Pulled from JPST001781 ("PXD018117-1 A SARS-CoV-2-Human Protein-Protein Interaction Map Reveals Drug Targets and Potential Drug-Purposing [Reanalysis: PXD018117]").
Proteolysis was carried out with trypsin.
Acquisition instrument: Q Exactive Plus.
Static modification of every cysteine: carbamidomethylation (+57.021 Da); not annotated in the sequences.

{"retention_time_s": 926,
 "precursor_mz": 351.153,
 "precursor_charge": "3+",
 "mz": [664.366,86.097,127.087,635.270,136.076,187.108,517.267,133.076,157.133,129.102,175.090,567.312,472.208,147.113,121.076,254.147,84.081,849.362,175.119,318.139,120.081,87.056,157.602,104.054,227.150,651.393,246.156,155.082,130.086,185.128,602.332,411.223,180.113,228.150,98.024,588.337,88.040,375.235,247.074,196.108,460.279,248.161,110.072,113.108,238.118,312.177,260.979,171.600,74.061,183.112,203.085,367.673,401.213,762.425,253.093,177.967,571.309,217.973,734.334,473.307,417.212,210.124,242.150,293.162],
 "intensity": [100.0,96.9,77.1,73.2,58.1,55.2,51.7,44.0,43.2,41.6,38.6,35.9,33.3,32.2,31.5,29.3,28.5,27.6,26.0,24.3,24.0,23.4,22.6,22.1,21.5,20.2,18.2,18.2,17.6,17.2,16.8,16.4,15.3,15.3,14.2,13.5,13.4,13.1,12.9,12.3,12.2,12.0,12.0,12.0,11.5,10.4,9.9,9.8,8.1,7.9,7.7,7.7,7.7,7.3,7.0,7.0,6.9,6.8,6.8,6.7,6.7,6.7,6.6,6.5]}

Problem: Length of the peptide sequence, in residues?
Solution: Number of residues: 8.

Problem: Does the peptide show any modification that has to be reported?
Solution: No, there is none to report.

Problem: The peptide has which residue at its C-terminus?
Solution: R, arginine.

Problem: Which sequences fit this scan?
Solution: AMDVYCHR
How sure: confident, 99%

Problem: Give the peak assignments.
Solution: 88.04 immonium D; 104.05 immonium M; 110.07 immonium H; 136.08 immonium Y; 175.09 a2; 175.12 y1; 203.09 b2; 312.18 y2; 318.14 y4 2+; 367.67 y5 2+; 472.21 y3; 635.27 y4; 734.33 y5; 849.36 y6

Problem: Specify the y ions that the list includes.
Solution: y1, y2, y3, y4, y5 and y6.

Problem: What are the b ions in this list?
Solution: b2.

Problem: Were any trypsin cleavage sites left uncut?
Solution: No site was missed.

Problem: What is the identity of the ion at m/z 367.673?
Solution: m/z 367.673 is y5 2+: the last 5 residues (VYCHR), charge 2+.